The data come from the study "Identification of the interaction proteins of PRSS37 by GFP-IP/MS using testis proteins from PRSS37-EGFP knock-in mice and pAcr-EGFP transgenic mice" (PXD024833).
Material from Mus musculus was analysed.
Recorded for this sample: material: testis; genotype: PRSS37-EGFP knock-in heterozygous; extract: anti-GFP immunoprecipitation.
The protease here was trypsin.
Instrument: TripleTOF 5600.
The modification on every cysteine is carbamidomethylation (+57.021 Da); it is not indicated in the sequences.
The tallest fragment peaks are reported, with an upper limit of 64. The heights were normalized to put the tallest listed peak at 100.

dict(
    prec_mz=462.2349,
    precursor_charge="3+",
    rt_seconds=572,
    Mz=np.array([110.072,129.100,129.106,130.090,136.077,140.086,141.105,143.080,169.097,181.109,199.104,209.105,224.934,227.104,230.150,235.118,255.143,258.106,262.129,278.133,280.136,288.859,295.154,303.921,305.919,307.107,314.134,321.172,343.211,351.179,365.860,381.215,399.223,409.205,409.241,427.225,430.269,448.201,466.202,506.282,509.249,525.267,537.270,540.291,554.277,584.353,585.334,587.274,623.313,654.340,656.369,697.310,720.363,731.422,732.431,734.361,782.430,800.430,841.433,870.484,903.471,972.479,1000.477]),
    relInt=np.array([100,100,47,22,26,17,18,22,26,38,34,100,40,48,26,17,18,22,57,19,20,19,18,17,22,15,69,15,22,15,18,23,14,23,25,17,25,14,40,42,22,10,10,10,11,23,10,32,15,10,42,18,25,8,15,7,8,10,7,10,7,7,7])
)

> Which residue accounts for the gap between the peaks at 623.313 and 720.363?
The gap equals 97.050 and corresponds to proline (P), which has a residue mass of 97.053.

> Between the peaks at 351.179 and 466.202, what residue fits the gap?
The spacing of 115.023 matches aspartate (D), whose residue mass is 115.027.

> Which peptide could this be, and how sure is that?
{"HAAADAKPESLM[Oxidation]K": "firm"}

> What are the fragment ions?
623.313,y_5
720.363,y_6
209.105,b_2
280.136,b_3
351.179,b_4
466.202,b_5
230.150,y_2-CH4SO
430.269,y_4-CH4SO
656.369,y_6-CH4SO
509.249,y_9-NH3^2
262.129,b_3-H2O
448.201,b_5-H2O
537.270,b_11-H2O^2
181.109,a_2
314.134,internal-PES
110.072,imm H

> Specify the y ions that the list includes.
y5 and y6.